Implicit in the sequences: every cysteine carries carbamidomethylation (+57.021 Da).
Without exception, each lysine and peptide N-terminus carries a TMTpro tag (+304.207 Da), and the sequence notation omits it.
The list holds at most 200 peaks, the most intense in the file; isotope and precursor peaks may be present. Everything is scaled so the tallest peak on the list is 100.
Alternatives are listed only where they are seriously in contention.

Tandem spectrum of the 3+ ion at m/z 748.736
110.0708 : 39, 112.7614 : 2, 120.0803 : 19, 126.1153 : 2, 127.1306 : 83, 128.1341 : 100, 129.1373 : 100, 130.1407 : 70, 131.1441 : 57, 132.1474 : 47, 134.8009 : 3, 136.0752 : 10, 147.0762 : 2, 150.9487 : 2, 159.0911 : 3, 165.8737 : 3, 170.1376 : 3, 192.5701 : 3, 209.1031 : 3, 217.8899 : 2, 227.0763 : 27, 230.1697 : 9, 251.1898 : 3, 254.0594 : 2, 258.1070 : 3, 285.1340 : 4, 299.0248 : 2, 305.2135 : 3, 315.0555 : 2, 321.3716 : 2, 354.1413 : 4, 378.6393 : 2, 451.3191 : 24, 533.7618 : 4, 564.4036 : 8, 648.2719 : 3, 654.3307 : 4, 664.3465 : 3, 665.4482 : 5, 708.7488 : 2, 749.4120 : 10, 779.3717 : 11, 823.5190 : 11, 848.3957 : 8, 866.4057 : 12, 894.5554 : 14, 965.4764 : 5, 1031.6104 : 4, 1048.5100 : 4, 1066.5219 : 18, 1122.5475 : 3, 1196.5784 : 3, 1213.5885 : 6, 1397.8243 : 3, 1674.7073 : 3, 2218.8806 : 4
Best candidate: ETEDSVTFHAGTTLK (99%)
Formula: C86[13C]14H160N20[15N]4O33
Calculated mass: 2243.1931 Da
Share of listed intensity explained: 84%
Bonds covered: 11 of 14
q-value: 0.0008
Observed mass: 2243.186 Da
Residues whose order the peaks leave open: E1-E3, G11-T12
Annotated peaks: 110.0708 is imm(H), 120.0803 is imm(F), 126.1153 is tag reporter, 127.1306 is tag reporter, 128.1341 is tag reporter, 129.1373 is tag reporter, 130.1407 is tag reporter, 131.1441 is tag reporter, 132.1474 is tag reporter, 209.1031 is HA internal, 285.1340 is FH internal, 305.2135 is cleaved tag, 451.3191 is y1, 564.4036 is y2, 664.3465 is b3, 665.4482 is y3, 779.3717 is b4, 823.5190 is y5, 848.3957 is b5-H2O, 866.4057 is b5, 894.5554 is y6, 965.4764 is b6, 1031.6104 is y7, 1048.5100 is b7-H2O, 1066.5219 is b7, 1213.5885 is b8

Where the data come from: Cleavage enzyme: trypsin. MS/MS acquired on Orbitrap Exploris 480. Multiply charged fragments may be listed at their singly charged m/z, since the data were charge-deconvoluted.